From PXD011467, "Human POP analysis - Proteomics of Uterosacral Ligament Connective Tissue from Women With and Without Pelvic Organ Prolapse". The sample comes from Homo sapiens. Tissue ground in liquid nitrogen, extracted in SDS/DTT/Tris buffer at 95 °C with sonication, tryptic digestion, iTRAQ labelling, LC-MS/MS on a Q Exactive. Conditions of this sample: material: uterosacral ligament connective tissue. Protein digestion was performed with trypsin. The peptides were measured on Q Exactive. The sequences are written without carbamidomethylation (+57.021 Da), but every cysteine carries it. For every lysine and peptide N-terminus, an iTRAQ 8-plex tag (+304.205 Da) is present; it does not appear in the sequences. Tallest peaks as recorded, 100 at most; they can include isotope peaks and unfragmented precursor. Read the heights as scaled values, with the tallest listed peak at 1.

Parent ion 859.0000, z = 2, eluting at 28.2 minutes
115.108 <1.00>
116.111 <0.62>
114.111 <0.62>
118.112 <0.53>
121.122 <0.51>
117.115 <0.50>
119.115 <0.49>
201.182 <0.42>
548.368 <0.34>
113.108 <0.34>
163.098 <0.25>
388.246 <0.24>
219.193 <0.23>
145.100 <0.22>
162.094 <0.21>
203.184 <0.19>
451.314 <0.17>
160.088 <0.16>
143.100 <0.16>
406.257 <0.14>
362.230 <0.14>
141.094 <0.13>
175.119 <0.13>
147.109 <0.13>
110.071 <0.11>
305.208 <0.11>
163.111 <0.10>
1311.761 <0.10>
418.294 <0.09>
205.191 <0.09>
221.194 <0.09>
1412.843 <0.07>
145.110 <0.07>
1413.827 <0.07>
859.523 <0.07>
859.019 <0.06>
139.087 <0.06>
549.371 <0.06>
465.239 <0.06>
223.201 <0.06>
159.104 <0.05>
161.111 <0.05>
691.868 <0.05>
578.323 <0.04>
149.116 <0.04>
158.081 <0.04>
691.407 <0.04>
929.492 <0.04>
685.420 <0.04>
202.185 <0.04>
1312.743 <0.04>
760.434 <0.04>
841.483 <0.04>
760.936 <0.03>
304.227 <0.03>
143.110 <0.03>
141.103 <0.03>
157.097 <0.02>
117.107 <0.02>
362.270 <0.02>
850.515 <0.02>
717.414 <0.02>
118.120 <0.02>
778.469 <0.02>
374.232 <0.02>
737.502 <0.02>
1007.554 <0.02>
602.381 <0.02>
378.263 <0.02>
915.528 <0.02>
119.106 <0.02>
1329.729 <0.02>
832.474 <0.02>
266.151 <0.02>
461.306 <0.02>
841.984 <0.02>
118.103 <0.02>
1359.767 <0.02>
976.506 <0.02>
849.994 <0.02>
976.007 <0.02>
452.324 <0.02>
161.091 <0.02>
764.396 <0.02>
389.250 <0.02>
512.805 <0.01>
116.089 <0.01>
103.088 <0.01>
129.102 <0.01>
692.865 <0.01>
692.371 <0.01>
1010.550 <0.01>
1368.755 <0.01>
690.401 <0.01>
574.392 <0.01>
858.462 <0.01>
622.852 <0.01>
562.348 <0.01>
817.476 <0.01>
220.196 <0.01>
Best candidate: TPVSITEHPK
Confidence in the match: 0.90
Other possibilities: none
Elemental formula: C63[13C]14H129N19[15N]2O22; Error: -10.3 ppm; Matched intensity: 55%; Bond coverage: 6 of 9; Protein: Cytoplasmic dynein 1 heavy chain 1 (DYNC1H1, Q14204); Observed mass: 1715.985 Da
Annotated peaks: 110.071 is immonium H | 113.108 is reporter ion | 114.111 is reporter ion | 115.108 is reporter ion | 116.111 is reporter ion | 117.107 is reporter ion | 117.115 is reporter ion | 118.103 is reporter ion | 118.112 is reporter ion | 118.120 is reporter ion | 119.106 is reporter ion | 119.115 is reporter ion | 121.122 is reporter ion | 378.263 is a1 | 406.257 is b1 | 451.314 is y1 | 548.368 is y2 | 549.371 is y2 13C | 574.392 is a3 | 602.381 is b3 | 685.420 is y3 | 849.994 is precursor-18(2+) | 915.528 is y5 | 1311.761 is y9